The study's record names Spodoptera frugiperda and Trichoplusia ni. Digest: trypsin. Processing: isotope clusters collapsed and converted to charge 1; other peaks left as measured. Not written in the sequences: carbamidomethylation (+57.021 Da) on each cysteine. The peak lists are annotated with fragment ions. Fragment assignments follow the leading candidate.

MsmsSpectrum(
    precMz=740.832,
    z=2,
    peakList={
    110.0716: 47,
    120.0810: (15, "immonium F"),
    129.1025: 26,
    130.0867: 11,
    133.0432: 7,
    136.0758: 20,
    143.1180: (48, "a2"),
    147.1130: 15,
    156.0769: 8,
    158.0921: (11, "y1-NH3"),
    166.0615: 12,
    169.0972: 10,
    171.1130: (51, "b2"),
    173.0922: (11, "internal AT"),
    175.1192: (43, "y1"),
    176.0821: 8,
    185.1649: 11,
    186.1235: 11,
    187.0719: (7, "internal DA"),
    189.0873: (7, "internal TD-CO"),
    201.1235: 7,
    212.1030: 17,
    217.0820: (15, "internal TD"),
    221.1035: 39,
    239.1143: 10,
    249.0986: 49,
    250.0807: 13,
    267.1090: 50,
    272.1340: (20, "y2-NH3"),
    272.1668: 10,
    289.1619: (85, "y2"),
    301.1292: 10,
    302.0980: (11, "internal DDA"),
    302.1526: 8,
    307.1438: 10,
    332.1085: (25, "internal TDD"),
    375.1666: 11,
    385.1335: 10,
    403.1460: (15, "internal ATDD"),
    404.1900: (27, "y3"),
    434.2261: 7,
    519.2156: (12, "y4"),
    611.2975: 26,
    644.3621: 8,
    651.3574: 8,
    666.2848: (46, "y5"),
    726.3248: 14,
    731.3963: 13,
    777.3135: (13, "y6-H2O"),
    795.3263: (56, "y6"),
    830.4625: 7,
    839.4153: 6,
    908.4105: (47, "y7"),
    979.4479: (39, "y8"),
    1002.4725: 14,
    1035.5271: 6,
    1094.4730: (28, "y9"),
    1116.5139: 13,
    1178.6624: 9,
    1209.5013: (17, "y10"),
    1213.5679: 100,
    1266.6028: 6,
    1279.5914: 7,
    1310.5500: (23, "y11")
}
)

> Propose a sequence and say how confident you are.
VATDDALEFDN(+0.98)NR [very high]

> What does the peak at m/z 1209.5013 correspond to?
Assignment for m/z 1209.5013: y10, i.e. the last 10 residues (DDALEFDNNR), charge 1+.

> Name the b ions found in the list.
b2.

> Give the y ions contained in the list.
y1, y2, y3, y4, y5, y6, y7, y8, y9, y10 and y11.